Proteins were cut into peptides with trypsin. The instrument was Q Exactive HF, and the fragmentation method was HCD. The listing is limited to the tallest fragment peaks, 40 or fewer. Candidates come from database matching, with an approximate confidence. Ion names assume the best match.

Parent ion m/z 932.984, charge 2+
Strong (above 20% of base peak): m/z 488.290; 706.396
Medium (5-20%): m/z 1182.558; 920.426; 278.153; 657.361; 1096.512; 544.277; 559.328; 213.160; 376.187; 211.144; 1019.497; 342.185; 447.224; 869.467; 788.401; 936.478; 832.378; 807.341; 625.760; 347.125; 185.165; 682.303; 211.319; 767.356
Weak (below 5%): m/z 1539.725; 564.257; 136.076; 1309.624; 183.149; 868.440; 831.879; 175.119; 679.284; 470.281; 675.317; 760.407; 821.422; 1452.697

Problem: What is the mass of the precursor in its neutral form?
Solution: Subtract 1.00728 from the m/z and multiply the result by 2: 1863.953 Da.

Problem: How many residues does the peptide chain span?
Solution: 17 residues.

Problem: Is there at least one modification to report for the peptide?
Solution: No.

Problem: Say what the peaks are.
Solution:
175.119  y1
564.257  y5
679.284  y6
807.341  y7
920.426  y8
1019.497  y9
1182.558  y10
1452.697  y13
1539.725  y14
213.160  b2
185.165  a2
136.076  Y immonium

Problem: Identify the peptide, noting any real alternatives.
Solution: LVLSGNVYVLQDGNSMR (99%)

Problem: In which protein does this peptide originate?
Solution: Slr0250 protein (slr0250, P72709), residues 103 to 119.